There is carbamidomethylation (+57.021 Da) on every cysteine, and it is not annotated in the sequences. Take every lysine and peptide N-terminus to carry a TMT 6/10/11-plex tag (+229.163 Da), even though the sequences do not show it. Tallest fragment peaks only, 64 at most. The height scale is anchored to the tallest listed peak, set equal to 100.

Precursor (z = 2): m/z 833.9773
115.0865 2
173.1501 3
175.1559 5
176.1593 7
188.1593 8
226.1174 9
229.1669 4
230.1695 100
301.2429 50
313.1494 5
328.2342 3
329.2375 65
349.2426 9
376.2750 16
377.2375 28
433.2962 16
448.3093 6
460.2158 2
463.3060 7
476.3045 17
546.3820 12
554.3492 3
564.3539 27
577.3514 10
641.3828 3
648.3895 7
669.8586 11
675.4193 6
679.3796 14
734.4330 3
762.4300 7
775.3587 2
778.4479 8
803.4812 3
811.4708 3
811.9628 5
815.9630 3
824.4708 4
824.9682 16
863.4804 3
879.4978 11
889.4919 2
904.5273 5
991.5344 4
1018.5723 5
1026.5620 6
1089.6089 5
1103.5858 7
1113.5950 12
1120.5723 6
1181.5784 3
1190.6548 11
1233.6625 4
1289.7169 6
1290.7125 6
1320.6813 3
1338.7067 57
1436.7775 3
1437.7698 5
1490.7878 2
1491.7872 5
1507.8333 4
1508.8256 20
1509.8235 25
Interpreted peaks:
* 376.28 = y1 +K
* 463.31 = y2 +S
* 564.35 = y3 +T
* 679.38 = y4 +D
* 778.45 = y5 +V
* 879.50 = y6 +T
* 1026.56 = y7 +F
* 1113.60 = y8 +S
* 1338.71 = y10 +PQ
* 669.86 = y10 2+
* 329.24 = b1 +V
* 554.35 = b3 +PQ
* 641.38 = b4 +S
* 889.49 = b6 +FT
* 1103.59 = b8 +VD
* 301.24 = a1
* 824.97 = precursor-H2O 2+
* 226.12 = int(PQ)
* 313.15 = int(PQS)
* 460.22 = int(PQSF)
* 230.17 = cleaved tag
Suggested sequence: VPQSFTVDTSK
ID confidence: near certain, 99%
Modified residues: only the fixed ones | Elemental formula: C69[13C]8H125N15[15N]2O23 | Mass error: +3.4 ppm | Cleavages seen: 9 of 10 | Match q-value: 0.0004 | Precursor neutral mass: 1665.940 Da | Residues whose order the peaks leave open: P2-Q3

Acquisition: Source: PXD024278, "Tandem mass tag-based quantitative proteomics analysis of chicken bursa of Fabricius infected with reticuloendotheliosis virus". Biological source: Gallus gallus. Conditions of this sample: strain: specific-pathogen-free chicken; material: bursa of Fabricius; fraction: 5. Digestion: trypsin. Instrument: Q Exactive Plus; fragmentation: HCD.